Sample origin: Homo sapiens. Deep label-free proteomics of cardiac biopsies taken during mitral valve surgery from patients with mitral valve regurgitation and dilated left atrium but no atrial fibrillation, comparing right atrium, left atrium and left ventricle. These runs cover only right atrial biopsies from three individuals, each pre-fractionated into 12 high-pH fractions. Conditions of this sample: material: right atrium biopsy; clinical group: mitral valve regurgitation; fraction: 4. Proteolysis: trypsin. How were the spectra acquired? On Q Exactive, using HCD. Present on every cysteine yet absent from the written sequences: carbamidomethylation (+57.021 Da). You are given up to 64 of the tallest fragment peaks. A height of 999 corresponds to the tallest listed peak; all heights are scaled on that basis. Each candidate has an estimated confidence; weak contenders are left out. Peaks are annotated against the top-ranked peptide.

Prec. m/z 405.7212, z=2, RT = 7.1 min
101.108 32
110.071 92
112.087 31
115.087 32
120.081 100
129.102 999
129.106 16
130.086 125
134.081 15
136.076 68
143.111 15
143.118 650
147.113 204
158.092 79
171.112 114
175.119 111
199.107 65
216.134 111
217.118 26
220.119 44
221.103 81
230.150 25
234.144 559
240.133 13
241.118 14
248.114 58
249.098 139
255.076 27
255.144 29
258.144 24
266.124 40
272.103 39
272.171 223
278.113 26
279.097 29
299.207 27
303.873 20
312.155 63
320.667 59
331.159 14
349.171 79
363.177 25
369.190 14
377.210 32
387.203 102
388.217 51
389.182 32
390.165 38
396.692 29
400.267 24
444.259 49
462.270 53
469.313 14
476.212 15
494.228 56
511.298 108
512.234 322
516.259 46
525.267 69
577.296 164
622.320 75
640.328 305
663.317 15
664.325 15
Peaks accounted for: {"147.113": "y1 +K", "234.144": "y2 +S", "349.171": "y3 +D", "512.234": "y4 +Y", "640.328": "y5 +K", "320.667": "y5^2+", "377.210": "y6^2+ +L", "171.112": "b2 +GL", "299.207": "b3 +K", "462.270": "b4 +Y", "577.296": "b5 +D", "664.325": "b6 +S", "129.102": "y1-H2O", "130.086": "y1-NH3", "216.134": "y2-H2O", "217.118": "y2-NH3", "331.159": "y3-H2O", "494.228": "y4-H2O", "622.320": "y5-H2O", "312.155": "y5-NH3^2+", "444.259": "b4-H2O", "143.118": "a2", "279.097": "int YD", "101.108": "imm K", "136.076": "imm Y"}
Leading candidate: GLKYDSK (0.99)
PTMs: none
Elemental formula: C36H59N9O12
Calculated mass: 809.4283 Da
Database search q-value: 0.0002
Protein match: Protein C3orf33 (C3orf33, Q6P1S2)
Protein positions: 186-192
Protein's organism: Homo sapiens
Neutral mass: 809.428 Da
Order not shown by the fragments: none